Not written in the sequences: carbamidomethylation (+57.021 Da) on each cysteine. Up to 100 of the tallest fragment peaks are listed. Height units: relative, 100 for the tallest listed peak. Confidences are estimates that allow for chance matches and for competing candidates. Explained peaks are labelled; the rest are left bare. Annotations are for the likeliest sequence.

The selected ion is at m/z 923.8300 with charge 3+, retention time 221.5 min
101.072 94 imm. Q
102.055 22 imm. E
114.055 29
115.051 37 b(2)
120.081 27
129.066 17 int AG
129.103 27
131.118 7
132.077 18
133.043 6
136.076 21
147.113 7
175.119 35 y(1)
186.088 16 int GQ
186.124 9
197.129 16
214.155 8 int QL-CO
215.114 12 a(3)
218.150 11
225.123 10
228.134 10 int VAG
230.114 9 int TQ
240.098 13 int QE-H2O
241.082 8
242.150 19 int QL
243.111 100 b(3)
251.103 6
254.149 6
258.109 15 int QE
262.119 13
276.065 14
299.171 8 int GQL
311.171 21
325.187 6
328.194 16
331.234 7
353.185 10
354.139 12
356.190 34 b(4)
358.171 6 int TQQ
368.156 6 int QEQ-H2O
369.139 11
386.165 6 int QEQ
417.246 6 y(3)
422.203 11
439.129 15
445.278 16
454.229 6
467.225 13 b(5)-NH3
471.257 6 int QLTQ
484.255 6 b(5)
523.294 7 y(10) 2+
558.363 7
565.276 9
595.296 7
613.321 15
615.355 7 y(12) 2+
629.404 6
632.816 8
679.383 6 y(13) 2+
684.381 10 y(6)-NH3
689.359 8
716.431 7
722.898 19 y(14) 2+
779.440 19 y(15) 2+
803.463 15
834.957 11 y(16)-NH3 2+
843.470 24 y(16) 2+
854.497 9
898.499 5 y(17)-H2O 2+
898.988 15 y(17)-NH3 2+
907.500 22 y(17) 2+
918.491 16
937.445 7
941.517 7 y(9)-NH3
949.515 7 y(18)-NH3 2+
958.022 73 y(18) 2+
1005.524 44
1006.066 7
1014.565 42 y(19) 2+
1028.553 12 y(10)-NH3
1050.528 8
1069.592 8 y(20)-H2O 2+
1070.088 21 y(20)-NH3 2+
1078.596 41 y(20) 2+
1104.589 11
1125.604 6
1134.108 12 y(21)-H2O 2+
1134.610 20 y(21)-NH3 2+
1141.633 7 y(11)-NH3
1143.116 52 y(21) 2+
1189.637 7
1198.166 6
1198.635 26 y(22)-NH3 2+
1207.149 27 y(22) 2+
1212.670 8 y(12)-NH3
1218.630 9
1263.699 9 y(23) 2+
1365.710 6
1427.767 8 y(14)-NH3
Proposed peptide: GGQLQEQLTQQLSQALSSAVAGRLER at M+1, probability 0.90
Modifications: none | Molecular formula: C115H198N38O41 | Backbone bonds with an ion: 16 of 25 | Protein: Enhancer of mRNA-decapping protein 4 (EDC4, Q6P2E9) | Protein's organism: Homo sapiens | Precursor neutral mass: 2768.468 Da (M+1 peak) | Order not fixed by the main ion series: A15-L16, S17-R23, L24-E25

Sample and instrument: In terms of species, the sample is from Homo sapiens. Sample details: material: peripheral blood mononuclear cells; treatment: inflammatory stimulation plus dexamethasone; extract: nuclear proteins; method: Q Exactive LC-MS/MS. Protease used: trypsin. Fragmentation by HCD.